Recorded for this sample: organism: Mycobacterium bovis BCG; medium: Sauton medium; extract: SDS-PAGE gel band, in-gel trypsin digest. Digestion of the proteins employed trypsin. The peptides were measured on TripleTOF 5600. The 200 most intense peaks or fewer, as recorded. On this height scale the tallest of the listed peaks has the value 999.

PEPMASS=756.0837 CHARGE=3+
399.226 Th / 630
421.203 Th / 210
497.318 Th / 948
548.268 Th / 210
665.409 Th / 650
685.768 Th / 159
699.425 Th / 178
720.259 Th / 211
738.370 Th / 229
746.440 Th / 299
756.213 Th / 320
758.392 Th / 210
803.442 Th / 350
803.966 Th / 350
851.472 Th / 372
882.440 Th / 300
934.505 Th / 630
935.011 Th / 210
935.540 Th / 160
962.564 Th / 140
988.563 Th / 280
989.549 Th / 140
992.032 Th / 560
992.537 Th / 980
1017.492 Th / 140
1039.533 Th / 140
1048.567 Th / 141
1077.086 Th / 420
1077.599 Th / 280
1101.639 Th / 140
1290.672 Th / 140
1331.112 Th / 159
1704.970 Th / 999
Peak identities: y5 497.318; y7 +PA 665.409; y8 +W 851.472; y9 +H 988.563; y10 +I 1101.639; y14++ 803.442; y15 +V 1704.970; y16++ +Y 934.505; y17++ +D 992.032; y18++ +L 1048.567; y19++ +G 1077.086; b4 399.226; b7-H2O 758.392; internal-HWP 421.203; y16++ M+1 935.011; y17++ M+1 992.537
Sequence: LGLDYVDLYLIHWPAPPVGK - near certain, 99%
PTMs: none; Chemical formula: C111H164N24O27; Monoisotopic mass: 2265.2198 Da; Mass error: +4.2 ppm; Backbone bonds with an ion: 11 of 19; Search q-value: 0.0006; Order not fixed by the main ion series: D7-L10, P14-A15, P16-K20